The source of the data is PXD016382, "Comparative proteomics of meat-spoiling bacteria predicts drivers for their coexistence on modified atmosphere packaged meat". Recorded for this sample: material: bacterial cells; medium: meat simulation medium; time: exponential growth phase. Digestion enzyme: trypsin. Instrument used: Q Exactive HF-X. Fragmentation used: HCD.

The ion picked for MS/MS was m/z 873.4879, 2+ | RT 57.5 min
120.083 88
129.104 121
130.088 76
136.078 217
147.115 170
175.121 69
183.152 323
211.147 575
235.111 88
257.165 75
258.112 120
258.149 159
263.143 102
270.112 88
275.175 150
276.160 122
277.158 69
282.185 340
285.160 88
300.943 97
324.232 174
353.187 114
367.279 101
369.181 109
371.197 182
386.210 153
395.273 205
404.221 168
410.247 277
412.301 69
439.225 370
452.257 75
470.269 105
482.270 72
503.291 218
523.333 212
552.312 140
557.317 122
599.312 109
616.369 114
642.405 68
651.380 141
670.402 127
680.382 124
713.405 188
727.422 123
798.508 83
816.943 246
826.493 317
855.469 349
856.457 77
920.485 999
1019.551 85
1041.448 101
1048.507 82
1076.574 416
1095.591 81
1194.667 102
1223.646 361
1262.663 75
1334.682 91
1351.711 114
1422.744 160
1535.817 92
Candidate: IPLAQFGVPGDVIYEK [very strong]
Mods: none | Molecular formula: C83H128N18O23 | Error: +12.2 ppm | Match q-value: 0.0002 | Neutral mass: 1744.961 Da | Order not shown by the fragments: P9-D11
Fragment matches:
* 920.485 = y8
* 211.147 = b2
* 1076.574 = y10
* 439.225 = y3
* 1223.646 = y11
* 282.185 = internal PLA
* 183.152 = a2
* 826.493 = b8
* 410.247 = internal PLAQ
* 816.943 = y15++
* 136.078 = immonium Y
* 523.333 = b5
* 395.273 = b4
* 324.232 = b3
* 147.115 = y1
* 1422.744 = y13
* 258.149 = y2-H2O
* 651.380 = y5
* 552.312 = y4
* 670.402 = b6
* 727.422 = b7
* 557.317 = internal PLAQF
* 276.160 = y2
* 129.104 = y1-H2O
* 1351.711 = y12
* 369.181 = internal VPGD
* 1194.667 = b12
* 1535.817 = y14
* 1334.682 = y12-NH3
* 120.083 = immonium F
* 270.112 = internal PGD
* 1019.551 = y9
* 1095.591 = b11
* 130.088 = y1-NH3
* 482.270 = internal PGDVI
* 277.158 = internal IY
* 642.405 = a6